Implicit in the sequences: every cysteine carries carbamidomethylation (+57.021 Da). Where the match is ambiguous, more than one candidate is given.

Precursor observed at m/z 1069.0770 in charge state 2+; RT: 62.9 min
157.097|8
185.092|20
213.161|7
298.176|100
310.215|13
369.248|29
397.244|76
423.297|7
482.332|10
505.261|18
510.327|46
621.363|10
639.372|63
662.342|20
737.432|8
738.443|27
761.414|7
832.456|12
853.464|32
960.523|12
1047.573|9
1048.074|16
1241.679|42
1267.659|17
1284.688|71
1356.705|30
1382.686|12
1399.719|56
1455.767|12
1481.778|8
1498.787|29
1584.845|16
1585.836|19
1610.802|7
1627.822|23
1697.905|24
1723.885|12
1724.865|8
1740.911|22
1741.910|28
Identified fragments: {"y5": 662.34, "y6 +V": 761.41, "y7 +A": 832.46, "y8 +Q": 960.52, "y11 +PNI": 1284.69, "y12 +D": 1399.72, "y13 +V": 1498.79, "y14 +E": 1627.82, "y15 +L": 1740.91, "b2 +SP": 185.09, "b3 +L": 298.18, "b4 +V": 397.24, "b5 +L": 510.33, "b6 +E": 639.37, "b7 +V": 738.44, "b8 +D": 853.46, "y11-NH3": 1267.66, "y12-NH3": 1382.69, "y13-NH3": 1481.78, "y14-NH3": 1610.80, "y15-NH3": 1723.89, "b6-H2O": 621.36, "a2": 157.10, "a4": 369.25, "a5": 482.33, "int(LV)": 213.16, "int(PLV)": 310.22, "int(PLVL)": 423.30, "y15 13C": 1741.91}
Suggested sequence: SPLVLEVDPNIQAVRTQ[+0.9840]EK
Certainty: very likely, 85%
Close rivals: SPLVLEVDPNIQAVR[+0.9840]TQEK (long shot, 15%)
Localization is not certain.
Mods: deamidation on Q17
Theoretical neutral mass: 2136.1426 Da
Mass error: -1.5 ppm
Explained intensity: 79%
Bonds covered: 11 of 18
Protein: Keratin, type II cytoskeletal 8 (KRT8, P05787)
Location: 74-92
Taxon: Homo sapiens
Order not fixed by the main ion series: S1-P2, P9-I11, R15-K19

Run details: The sample derives from Homo sapiens. Protein extracts digested with trypsin, each sample separated into about 24 fractions, analysed by nanoLC-MS/MS on LTQ Orbitrap Velos or LTQ Orbitrap Elite. For these spectra the fragmentation method was HCD.